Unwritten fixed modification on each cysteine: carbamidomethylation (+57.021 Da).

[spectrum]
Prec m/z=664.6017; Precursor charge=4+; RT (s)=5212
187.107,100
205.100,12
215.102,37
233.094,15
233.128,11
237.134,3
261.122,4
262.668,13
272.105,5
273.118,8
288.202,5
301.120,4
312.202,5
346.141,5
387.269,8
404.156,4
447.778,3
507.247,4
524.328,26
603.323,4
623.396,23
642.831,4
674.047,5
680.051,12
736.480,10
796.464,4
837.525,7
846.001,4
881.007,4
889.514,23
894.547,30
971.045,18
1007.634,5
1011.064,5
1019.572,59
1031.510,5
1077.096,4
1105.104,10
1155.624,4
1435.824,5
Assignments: 288.202 (y2) | 387.269 (y3) | 524.328 (y4) | 262.668 (y4++) | 623.396 (y5) | 312.202 (y5++) | 736.480 (y6) | 837.525 (y7) | 894.547 (y8) | 447.778 (y8++) | 1007.634 (y9) | 1435.824 (y13) | 796.464 (y14++) | 846.001 (y15++) | 889.514 (y16++) | 971.045 (y17++) | 1019.572 (y18++) | 680.051 (y18+++) | 1105.104 (y20++) | 1155.624 (y21++) | 215.102 (b2) | 346.141 (b3) | 881.007 (y16-NH3++) | 1011.064 (y18-NH3++) | 187.107 (a2) | 205.100 (internal-MT-CO) | 233.094 (internal-MT) | 233.128 (internal-PY-CO) | 237.134 (internal-VH) | 261.122 (internal-PY) | 273.118 (internal-TGN) | 404.156 (internal-MTGN) | 603.323 (internal-PYSVR)
Ranked matches:
#1 DVMTGNPYSVRPETTLGTLVHVLR (prob. 99%)
Modifications: none; Elemental formula: C116H191N33O36S; Error: -2.8 ppm; Bonds covered: 17 of 23; From protein: CBS domain-containing protein (NITMOv2_3859, A0A0K2GH30); Location: 86-109; Taxon: Nitrospira moscoviensis; Order not fixed by the main ion series: D1-V2, G5-N6, P12-T15, L23-R24

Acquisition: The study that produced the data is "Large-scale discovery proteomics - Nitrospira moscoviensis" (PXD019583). Taxon: Nitrospira moscoviensis. Conditions of this sample: run type: fraction series; strain: M-1; genome: NZ_CP011801.1; material: cells; medium: NOB mineral salts medium with nitrite; setting: membrane bioreactor, steady state; extract: soluble protein fraction, high pH reversed-phase fractionated; fraction: high pH fraction 7. Enzymatic digestion was performed using trypsin. The instrument used was Q Exactive.